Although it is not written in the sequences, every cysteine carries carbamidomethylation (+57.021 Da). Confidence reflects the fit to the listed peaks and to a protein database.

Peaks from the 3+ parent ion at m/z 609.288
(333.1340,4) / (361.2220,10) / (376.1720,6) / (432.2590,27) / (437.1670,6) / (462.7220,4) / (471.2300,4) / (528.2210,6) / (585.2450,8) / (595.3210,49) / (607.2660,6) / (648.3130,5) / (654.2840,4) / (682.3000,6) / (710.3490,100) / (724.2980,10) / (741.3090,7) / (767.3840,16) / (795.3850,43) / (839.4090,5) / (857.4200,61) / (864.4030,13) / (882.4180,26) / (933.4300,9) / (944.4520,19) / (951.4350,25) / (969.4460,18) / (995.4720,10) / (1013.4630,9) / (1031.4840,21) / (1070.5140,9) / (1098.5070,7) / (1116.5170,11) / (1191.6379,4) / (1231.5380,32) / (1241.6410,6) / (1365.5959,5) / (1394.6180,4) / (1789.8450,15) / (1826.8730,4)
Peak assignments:
  361.2220 y3 +SVR
  432.2590 y4 +A
  595.3210 y5 +Y
  710.3490 y6 +D
  857.4200 y7 +F
  944.4520 y8 +S
  1031.4840 y9 +S
  528.2210 b4
  585.2450 b5 +G
  682.3000 b6 +P
  795.3850 b7 +L
  882.4180 b8 +S
  969.4460 b9 +S
  1116.5170 b10 +F
  1231.5380 b11 +D
  1394.6180 b12 +Y
  839.4090 y7-H2O
  1013.4630 y9-H2O
  333.1340 b6-NH3²⁺
  864.4030 b8-H2O
  951.4350 b9-H2O
  1098.5070 b10-H2O
  607.2660 b11-H2O²⁺
  767.3840 a7
  437.1670 SSFD internal
Top hit: FDHQGPLSSFDYASVR
Estimated probability: 99%
Alternatives: none
PTMs: none | Chemical formula: C82H116N22O26 | Cleavage: one end was not made by the enzyme | Residues whose order the peaks leave open: F1-Q4, S14-R16

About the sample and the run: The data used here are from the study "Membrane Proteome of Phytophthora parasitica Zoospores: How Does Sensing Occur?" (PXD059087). Organism(s): Phytophthora nicotianae. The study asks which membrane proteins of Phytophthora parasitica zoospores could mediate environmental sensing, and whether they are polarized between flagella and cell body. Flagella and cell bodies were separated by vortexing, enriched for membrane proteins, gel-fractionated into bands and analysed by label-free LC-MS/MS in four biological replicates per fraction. The sample: material: zoospore flagella membrane fraction; time: zoospore stage; medium: V8 liquid medium, then 2% water agar for 7 days, zoospores released in water; extract: membrane-enriched (Mem-PER), SDS-PAGE gel band in-gel tryptic digest. Enzyme used for proteolysis: trypsin. MS used: timsTOF Pro.